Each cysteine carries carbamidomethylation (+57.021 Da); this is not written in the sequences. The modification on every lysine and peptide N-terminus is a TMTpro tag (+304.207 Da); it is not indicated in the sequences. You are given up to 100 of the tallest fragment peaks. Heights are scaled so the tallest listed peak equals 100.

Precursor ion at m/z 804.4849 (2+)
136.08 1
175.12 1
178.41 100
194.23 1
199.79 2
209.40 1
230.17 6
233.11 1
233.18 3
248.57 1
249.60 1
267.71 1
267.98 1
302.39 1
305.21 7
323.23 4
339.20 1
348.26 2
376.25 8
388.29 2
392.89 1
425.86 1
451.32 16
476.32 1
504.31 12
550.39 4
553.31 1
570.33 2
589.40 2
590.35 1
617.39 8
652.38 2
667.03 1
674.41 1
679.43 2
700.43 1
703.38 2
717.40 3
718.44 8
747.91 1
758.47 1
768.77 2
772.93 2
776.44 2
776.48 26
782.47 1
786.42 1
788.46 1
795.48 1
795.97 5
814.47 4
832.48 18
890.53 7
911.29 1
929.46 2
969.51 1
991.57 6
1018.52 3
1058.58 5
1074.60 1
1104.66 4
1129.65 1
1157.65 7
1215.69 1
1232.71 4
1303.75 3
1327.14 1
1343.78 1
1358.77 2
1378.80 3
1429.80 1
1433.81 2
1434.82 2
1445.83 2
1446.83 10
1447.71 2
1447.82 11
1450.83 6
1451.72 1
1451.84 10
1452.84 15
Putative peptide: AQLTNPEVK, confident
Formula: C59[13C]14H124N14[15N]4O21 | Calculated monoisotopic mass: 1606.9540 Da | Share of listed intensity explained: 41% | Protein match: Plexin-A1 (PLXNA1, Q9UIW2) | Residues: 1033-1041 | Order taken from the database: none
What each peak is:
305.21  whole tag
348.26  a1
376.25  b1
451.32  y1
476.32  a2
504.31  b2
550.39  y2
589.40  a3
617.39  b3
679.43  y3
700.43  b4-H2O
718.44  b4
758.47  y4-H2O
776.48  y4
795.48  precursor-H2O++
795.97  precursor-NH3++
814.47  b5-H2O
832.48  b5
890.53  y5
991.57  y6
1058.58  b7
1104.66  y7
1129.65  a8
1157.65  b8
1215.69  y8-NH3
1232.71  y8

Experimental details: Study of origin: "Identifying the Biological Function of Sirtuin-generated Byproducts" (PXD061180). Biological source: Homo sapiens. Sample details: strain: HCT116; material: cell lysate; extract: soluble fraction after 48-58 °C heat gradient; multiplexed treatments: water control, O-acetyl-ADP-ribose, ADP-ribose, nicotinamide, NAD, AMP (1 mM each). The proteins had been digested by trypsin. Acquisition details: instrument Orbitrap Fusion Lumos, fragmentation HCD.